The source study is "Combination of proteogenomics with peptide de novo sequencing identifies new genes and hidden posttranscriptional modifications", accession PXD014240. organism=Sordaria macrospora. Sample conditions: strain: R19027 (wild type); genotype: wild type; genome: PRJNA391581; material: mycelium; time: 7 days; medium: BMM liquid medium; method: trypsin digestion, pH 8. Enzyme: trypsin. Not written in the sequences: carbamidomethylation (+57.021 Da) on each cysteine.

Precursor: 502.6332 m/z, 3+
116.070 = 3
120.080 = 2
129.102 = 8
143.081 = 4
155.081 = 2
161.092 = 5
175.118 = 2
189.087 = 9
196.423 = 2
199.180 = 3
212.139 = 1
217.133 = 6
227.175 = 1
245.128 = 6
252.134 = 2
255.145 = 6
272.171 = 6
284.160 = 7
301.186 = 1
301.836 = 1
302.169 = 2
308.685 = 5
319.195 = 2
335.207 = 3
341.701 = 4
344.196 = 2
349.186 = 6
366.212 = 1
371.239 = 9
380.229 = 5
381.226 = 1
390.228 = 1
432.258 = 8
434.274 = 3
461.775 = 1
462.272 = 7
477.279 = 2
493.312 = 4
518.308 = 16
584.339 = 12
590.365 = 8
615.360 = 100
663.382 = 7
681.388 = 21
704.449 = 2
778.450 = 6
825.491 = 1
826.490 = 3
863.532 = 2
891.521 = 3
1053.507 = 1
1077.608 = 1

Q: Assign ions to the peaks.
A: 175.118 is y1, 272.171 is y2, 371.239 is y3, 518.308 is y4, 615.360 is y5, 825.491 is y7, 461.775 is y8^2+, 189.087 is b2, 302.169 is b3, 584.339 is b6, 681.388 is b7, 778.450 is b8, 891.521 is b9, 255.145 is y2-NH3, 284.160 is b3-H2O, 663.382 is b7-H2O, 161.092 is a2, 863.532 is a9, 155.081 is internal-PG, 217.133 is internal-PF-CO, 245.128 is internal-PF, 252.134 is internal-PGP, 344.196 is internal-PFV, 349.186 is internal-PGPP, 380.229 is internal-KPGP, 462.272 is internal-PGPPI, 120.080 is Imm-F

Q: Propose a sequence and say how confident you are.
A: STLKPGPPIPFVPR
Posterior probability: 99%

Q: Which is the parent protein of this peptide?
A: cysteine--tRNA ligase (SMACR_03362, A0A8S8ZV43), residues 57 to 70.

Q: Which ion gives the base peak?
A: For m/z 615.360, the assignment is y5: the last 5 residues (PFVPR), charge 1+.